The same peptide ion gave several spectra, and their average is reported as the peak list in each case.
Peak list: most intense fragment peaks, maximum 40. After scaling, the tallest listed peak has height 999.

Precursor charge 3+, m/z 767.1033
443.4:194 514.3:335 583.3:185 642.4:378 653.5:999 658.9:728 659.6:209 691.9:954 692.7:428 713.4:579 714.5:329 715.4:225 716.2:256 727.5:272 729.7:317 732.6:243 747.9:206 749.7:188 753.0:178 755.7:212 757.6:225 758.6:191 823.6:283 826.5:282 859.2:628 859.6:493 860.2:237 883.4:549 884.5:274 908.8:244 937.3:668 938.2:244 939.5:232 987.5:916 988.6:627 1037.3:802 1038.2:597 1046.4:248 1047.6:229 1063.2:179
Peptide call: ILVTGVASKLSIAYGIAQAMHR
Est. probability: 0.99
Mods: none | Formula: C103H175N29O28S | Monoisotopic mass: 2298.2882 Da | Cleavages seen: 16 of 21 | Species: Escherichia coli | Residues the ladder does not order: S8-K9, S11-Y14, M20-H21
Assigned peaks: y_3 at 443.4 | y_4 at 514.3 | y_5 at 642.4 | y_12²⁺ at 659.6 | y_20³⁺ at 691.9 | y_6 at 713.4 | y_6+i at 714.5 | y_13²⁺ at 716.2 | y_21³⁺ at 729.7 | y_15²⁺ at 823.6 | y_7 at 826.5 | y_16²⁺ at 859.2 | y_8 at 883.4 | y_8+i at 884.5 | y_17²⁺ at 908.8 | y_18²⁺ at 937.3 | y_19²⁺ at 987.5 | y_20²⁺ at 1037.3 | b_21²⁺ at 1063.2

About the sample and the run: This sample is of Escherichia coli origin. The technique used to fragment the peptides was CID. Fragment masses are of low resolution, good to about 0.5 m/z.